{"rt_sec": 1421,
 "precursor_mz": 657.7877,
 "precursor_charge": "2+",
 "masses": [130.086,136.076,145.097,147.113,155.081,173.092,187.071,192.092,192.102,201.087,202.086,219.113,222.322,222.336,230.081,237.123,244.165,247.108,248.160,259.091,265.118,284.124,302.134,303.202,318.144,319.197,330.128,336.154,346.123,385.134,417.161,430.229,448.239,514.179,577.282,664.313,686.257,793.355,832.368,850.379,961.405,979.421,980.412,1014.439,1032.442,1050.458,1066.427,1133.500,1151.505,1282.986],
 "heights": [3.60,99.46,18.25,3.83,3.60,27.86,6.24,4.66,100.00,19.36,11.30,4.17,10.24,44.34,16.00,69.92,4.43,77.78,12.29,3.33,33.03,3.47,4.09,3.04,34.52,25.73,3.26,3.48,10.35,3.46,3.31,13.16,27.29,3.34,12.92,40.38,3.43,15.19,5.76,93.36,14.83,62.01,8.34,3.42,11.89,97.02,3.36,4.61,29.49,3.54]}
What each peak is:
- y1 +K, 147.113
- y2 +T, 248.160
- y3 +A, 319.197
- y4 +E, 448.239
- y5 +E, 577.282
- y6 +S, 664.313
- y7 +E, 793.355
- y8 +G, 850.379
- y9 +E, 979.421
- y10 +A, 1050.458
- y11 +T, 1151.505
- b2 +YT, 265.118
- b3 +A, 336.154
- y1-NH3, 130.086
- y4-H2O, 430.229
- y8-H2O, 832.368
- y9-H2O, 961.405
- y10-H2O, 1032.442
- y11-H2O, 1133.500
- b2-H2O, 247.108
- b3-H2O, 318.144
- a2, 237.123
- int. TA-CO, 145.097
- int. TA-H2O, 155.081
- int. TA, 173.092
- int. EG, 187.071
- int. AE, 201.087
- int. EE, 259.091
- int. TAE-H2O, 284.124
- int. TAE, 302.134
- int. EEA, 330.128
- int. ESE, 346.123
- int. SEEA, 417.161
- Y immonium, 136.076
Putative peptide: YTAEGESEEATK, 99%
Modifications: none
Theoretical neutral mass: 1313.5623 Da
Mass error: -1.1 ppm
Bonds covered: 11 of 11
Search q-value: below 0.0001
From protein: Fructose-bisphosphate aldolase (KK1_019547, A0A151TD22)
Species: Cajanus cajan
Measured neutral mass: 1313.561 Da
Residues the ladder does not order: none

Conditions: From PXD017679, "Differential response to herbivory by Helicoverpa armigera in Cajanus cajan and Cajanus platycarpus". Sample organism: Cajanus cajan. Sample details: material: leaf. Peptides were produced with trypsin as the protease. The instrument was Q Exactive HF.